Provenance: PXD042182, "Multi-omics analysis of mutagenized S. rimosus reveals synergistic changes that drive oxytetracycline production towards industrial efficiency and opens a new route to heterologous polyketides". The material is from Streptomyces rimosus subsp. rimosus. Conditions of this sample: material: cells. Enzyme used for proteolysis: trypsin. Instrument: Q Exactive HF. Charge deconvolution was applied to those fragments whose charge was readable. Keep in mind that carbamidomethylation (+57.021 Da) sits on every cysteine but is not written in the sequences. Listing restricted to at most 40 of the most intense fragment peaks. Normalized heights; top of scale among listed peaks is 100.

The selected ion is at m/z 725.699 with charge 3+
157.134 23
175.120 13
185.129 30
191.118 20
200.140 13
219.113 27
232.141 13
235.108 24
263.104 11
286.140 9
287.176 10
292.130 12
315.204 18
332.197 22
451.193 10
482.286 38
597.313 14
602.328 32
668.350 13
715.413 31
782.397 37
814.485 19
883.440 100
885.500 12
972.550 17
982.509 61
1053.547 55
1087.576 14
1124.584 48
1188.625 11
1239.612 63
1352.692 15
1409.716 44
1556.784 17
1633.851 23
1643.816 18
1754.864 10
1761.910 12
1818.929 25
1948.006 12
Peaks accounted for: 157.134 -> a2, 175.120 -> y1, 185.129 -> b2, 191.118 -> internal-AF-28, 219.113 -> internal-AF, 232.141 -> y2, 235.108 -> internal-SF, 286.140 -> internal-GLD, 292.130 -> internal-SFG, 332.197 -> b3, 482.286 -> y4, 597.313 -> y5, 668.350 -> y6, 782.397 -> y7, 883.440 -> y8, 982.509 -> y9, 1053.547 -> y10, 1124.584 -> y11, 1239.612 -> y12, 1352.692 -> y13, 1409.716 -> y14, 1556.784 -> y15, 1643.816 -> y16, 1754.864 -> y17-18
Best candidate: LAFAESFGLDAAVTNADHLGR, secure
Formula: C96H147N27O31
Calculated monoisotopic mass: 2174.0756 Da
Matched intensity: 73%
Bond coverage: 17 of 20
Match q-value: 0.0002
Neutral mass: 2174.075 Da